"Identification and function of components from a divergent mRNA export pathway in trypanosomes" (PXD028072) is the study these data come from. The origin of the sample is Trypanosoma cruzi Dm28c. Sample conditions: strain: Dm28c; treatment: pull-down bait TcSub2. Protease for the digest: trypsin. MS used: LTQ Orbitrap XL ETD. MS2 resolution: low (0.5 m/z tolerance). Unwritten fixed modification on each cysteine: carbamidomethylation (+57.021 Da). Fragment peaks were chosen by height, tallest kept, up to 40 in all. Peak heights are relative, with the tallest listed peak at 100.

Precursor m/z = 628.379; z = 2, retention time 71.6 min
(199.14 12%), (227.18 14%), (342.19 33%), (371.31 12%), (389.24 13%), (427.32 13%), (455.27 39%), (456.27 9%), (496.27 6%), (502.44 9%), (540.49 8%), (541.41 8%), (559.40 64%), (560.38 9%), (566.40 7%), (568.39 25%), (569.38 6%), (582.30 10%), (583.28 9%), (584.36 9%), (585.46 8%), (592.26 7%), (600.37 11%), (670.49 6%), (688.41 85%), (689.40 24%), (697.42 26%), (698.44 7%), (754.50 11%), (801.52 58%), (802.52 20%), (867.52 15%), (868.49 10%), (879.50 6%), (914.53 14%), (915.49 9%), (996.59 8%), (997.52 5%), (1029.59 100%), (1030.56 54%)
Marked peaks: 389.24 = y3; 502.44 = y4; 559.40 = y5; 688.41 = y6; 801.52 = y7; 914.53 = y8; 1029.59 = y9; 227.18 = b2; 342.19 = b3; 455.27 = b4; 568.39 = b5; 697.42 = b6; 754.50 = b7; 867.52 = b8; 996.59 = b9; 371.31 = y3-18; 670.49 = y6-18; 199.14 = a2; 427.32 = a4; 456.27 = b4 isotope; 560.38 = y5 isotope; 569.38 = b5 isotope; 689.40 = y6 isotope; 698.44 = b6 isotope; 802.52 = y7 isotope; 868.49 = b8 isotope; 915.49 = y8 isotope; 997.52 = b9 isotope; 1030.56 = y9 isotope
Rank 1: LIDLLEGLELK
Reliability: 99%
Modified residues: none
Monoisotopic mass: 1254.7435 Da
Explained intensity: 89%
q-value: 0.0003
Protein's organism: Trypanosoma cruzi